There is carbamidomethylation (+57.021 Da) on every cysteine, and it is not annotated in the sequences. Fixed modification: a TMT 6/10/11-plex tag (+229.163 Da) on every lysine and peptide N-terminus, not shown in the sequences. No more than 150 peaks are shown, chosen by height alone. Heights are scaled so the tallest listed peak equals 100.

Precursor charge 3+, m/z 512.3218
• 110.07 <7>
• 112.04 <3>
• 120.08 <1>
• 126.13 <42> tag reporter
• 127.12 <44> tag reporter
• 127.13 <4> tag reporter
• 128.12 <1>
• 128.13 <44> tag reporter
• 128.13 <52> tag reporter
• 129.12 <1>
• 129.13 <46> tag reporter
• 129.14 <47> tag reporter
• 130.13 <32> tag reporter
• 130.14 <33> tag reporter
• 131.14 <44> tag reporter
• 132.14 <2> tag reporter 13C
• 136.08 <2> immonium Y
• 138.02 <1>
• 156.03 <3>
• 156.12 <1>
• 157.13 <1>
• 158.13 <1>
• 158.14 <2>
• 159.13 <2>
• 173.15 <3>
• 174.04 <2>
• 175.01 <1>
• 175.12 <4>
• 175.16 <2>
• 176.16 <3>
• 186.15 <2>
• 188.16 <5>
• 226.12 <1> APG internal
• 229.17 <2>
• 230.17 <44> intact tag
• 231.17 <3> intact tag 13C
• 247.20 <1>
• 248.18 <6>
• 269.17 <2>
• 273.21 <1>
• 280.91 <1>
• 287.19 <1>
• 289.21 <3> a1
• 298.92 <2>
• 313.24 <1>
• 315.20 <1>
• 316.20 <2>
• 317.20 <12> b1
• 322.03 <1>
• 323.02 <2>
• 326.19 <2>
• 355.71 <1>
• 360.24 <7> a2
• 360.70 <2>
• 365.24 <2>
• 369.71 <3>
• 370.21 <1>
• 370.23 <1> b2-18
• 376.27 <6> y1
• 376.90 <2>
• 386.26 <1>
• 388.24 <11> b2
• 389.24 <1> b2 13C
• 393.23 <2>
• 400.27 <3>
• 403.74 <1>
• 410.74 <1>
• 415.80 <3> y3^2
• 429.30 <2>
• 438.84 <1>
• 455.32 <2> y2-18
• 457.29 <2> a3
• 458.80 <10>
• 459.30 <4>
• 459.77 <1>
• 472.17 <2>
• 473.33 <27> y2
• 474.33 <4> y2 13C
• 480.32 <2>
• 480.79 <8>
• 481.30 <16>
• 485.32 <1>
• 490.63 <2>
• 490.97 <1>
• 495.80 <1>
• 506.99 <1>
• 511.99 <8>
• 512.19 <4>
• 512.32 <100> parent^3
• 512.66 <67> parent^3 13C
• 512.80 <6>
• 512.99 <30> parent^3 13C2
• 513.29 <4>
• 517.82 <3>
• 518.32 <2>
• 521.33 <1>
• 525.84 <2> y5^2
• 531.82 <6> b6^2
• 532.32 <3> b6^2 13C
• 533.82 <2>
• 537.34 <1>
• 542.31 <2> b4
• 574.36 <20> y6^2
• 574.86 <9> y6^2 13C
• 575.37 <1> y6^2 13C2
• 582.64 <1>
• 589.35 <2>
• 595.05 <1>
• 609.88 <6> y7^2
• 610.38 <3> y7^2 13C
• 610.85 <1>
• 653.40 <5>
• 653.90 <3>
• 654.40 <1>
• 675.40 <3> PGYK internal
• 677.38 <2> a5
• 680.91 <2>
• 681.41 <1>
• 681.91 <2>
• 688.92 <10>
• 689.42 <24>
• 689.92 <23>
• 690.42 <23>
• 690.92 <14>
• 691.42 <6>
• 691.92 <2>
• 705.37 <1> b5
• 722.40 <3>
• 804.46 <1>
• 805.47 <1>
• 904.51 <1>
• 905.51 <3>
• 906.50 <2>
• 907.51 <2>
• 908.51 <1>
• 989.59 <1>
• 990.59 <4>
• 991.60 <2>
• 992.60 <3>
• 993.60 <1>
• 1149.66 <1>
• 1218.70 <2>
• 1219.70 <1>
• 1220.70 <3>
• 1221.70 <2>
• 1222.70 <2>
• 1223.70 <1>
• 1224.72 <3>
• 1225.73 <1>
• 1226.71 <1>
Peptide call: SAPGYKPK
Match confidence: near certain
Modifications: only the fixed ones; Calculated monoisotopic mass: 1533.9487 Da; Explained intensity: 70%; Bonds covered: 7 of 7; Protein match: PHD finger protein 10 (Phf10, Q9D8M7); Residues: 365-372; Stretches of unproven order: none

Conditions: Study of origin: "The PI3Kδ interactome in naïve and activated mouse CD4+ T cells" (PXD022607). The sample comes from Mus musculus. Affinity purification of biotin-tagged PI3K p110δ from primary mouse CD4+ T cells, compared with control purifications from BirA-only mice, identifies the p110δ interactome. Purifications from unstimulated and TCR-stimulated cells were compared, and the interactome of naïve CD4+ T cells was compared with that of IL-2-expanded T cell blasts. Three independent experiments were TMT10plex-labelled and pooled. Recorded for this sample: material: CD4+ T cell blasts; extract: streptavidin affinity purification; mixed: p110δ-AviTag vs control pull-down, unstimulated vs TCR-stimulated. The proteins were cleaved with trypsin. Acquisition details: instrument Q Exactive Plus, fragmentation HCD.